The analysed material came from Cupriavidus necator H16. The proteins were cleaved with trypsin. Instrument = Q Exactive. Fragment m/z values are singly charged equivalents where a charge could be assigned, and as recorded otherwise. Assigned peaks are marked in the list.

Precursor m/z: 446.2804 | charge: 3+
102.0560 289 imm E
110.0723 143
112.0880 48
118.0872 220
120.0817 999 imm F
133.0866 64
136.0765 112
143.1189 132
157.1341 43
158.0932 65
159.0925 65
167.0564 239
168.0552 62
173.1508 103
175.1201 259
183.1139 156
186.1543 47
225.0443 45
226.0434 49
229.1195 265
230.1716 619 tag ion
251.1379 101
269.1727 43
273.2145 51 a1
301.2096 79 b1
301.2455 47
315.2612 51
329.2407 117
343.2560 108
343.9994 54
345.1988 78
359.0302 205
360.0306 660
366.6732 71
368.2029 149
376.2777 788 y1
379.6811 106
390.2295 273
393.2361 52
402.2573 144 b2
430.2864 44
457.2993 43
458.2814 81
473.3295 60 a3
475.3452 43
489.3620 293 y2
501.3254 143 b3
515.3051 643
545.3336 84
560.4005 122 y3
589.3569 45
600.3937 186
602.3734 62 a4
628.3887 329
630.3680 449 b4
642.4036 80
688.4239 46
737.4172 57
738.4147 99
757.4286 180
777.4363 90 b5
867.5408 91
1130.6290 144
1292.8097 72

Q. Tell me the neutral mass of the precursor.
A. The neutral mass is 1335.819 Da, from (m/z − 1.00728) × 3.

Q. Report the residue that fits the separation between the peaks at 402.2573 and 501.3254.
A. Taking the difference yields 99.0681, in agreement with valine (V), residue mass 99.0684.

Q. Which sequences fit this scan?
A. (+229.16)-ATVEFALK(+229.16)
Confidence in the match: 0.99
Next best: nothing close

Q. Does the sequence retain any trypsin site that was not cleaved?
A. No, none.

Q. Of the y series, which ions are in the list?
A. y1, y2 and y3.

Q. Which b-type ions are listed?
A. b1, b2, b3, b4 and b5.